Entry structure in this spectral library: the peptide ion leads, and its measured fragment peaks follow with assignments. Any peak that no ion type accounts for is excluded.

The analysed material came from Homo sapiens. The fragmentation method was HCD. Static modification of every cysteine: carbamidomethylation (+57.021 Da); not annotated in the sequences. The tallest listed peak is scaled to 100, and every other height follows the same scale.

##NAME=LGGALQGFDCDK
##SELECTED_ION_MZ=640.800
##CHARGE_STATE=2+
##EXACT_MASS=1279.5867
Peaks
101.0717|7 immonium Q
120.0809|34 immonium F
129.1026|19 y_1-H2O
130.0863|13 y_1-NH3
143.1180|6 a_2
147.1129|21 y_1
171.1127|29 b_2
186.0873|15 int. QG
228.1342|57 b_3
242.1496|23 int. LQ
262.1397|16 y_2
271.1759|58 a_4
299.1707|62 b_4
422.1680|27 y_3
537.1995|25 y_4
684.2684|14 y_5
741.2849|100 y_6
851.3337|7 y_7-H2O
852.3189|59 y_7-NH3
869.3423|28 y_7
982.4310|41 y_8
1110.4802|13 y_10
1167.4995|25 y_11
Match confidence: confident, 99%

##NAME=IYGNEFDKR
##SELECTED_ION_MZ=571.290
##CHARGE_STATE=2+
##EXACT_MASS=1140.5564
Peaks
120.0819|10 immonium F
136.0767|47 immonium Y
172.0732|5 int. GN
175.1203|22 y_1
249.1617|64 a_2
277.1568|14 b_2
303.2158|62 y_2
433.2142|20 y_7²⁺
506.2381|5 y_8-NH3²⁺
514.7473|48 y_8²⁺
562.7805|5 precursor-NH3²⁺
565.3137|9 y_4
694.3562|9 y_5
808.4012|9 y_6
848.3959|14 y_7-NH3
865.4218|100 y_7
1028.4901|31 y_8
Match confidence: confident, 99%

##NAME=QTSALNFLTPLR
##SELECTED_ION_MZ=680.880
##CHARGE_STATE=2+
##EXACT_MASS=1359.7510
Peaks
101.0713|51 a_1
120.0809|91 immonium F
131.0818|19 int. SA-CO
159.0768|33 int. SA
175.1187|98 y_1
183.1496|48 int. PL-CO
197.1285|36 int. LT-H2O
202.1192|28 a_2
211.1447|18 int. PL
212.1033|40 b_2-H2O
213.0871|18 b_2-NH3
215.1388|79 int. LT
230.1134|35 b_2
368.2292|35 y_3-NH3
370.1709|17 b_4-H2O
371.1573|47 b_4-NH3
385.2556|70 y_3
486.3051|60 y_4
599.3850|61 y_5
672.3727|52 precursor-NH3²⁺
746.4553|40 y_6
860.4944|100 y_7
1131.6523|73 y_10
Match confidence: confident, 99%

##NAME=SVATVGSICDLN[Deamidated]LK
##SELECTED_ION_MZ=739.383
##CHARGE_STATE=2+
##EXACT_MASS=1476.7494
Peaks
129.1026|28 y_1-H2O
147.1127|26 y_1
159.1127|57 a_2
187.1075|62 b_2
258.1451|29 b_3
341.1823|43 b_4-H2O
359.1909|19 b_4
440.2494|16 b_5-H2O
763.3652|28 y_6
876.4442|15 y_7
1020.5032|100 y_9
1119.5680|22 y_10
1291.6445|16 y_12
Match confidence: confident, 99%